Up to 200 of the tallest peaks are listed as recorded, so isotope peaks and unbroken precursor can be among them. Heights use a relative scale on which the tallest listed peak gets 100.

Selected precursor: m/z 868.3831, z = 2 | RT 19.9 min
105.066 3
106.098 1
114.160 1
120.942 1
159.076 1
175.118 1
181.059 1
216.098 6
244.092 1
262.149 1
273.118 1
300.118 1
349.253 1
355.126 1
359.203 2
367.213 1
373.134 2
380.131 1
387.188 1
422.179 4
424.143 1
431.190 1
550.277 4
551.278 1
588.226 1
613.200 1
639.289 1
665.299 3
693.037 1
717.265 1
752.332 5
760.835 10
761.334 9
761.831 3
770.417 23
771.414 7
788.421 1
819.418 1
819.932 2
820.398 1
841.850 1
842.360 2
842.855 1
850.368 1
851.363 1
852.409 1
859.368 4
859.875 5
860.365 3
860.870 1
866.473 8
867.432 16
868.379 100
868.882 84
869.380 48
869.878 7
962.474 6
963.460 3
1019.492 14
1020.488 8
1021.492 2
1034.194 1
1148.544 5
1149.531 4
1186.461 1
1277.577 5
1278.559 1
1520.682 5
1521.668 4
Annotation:
175.118 y1
262.149 y2
422.179 y3
550.277 y4
665.299 y5
752.332 y6
962.474 y8
1019.492 y9
1148.544 y10
1277.577 y11
639.289 y11^2
1520.682 y14
760.835 y14^2
216.098 b2
273.118 b3
588.226 b6
717.265 b7
1186.461 b12
859.368 parent-H2O^2
859.875 parent-NH3^2
868.379 parent^2
244.092 internal-GGE
373.134 internal-GGEE
551.278 y4 M+1
761.334 y14^2 M+1
761.831 y14^2 M+2
868.882 parent^2 M+1
869.380 parent^2 M+2
869.878 parent^2 M+3
1020.488 y9 M+1
1021.492 y9 M+2
Peptide matches:
- SQGGEEEGPLSDKC[+57.0215]SR (prob. 99%)
Molecular formula: C67H110N22O30S; Theoretical neutral mass: 1734.7479 Da; Error: +2.2 ppm; Backbone bonds with an ion: 12 of 15; Source protein: Repressor of RNA polymerase III transcription MAF1 homolog (MAF1, Q9H063); Observed mass: 1734.752 Da; Order not fixed by the main ion series: S1-Q2, G4-E5, P9-L10

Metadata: Taxon: Homo sapiens. Recorded for this sample: extract: whole proteome; method: triplex SILAC (light/medium/heavy), basic reversed-phase fractionation, Q Exactive; silac mix: light lenalidomide 1 uM, medium lenalidomide 10 uM, heavy DMSO; fraction: 05. Protein cleavage by trypsin. Fragmentation was done with HCD.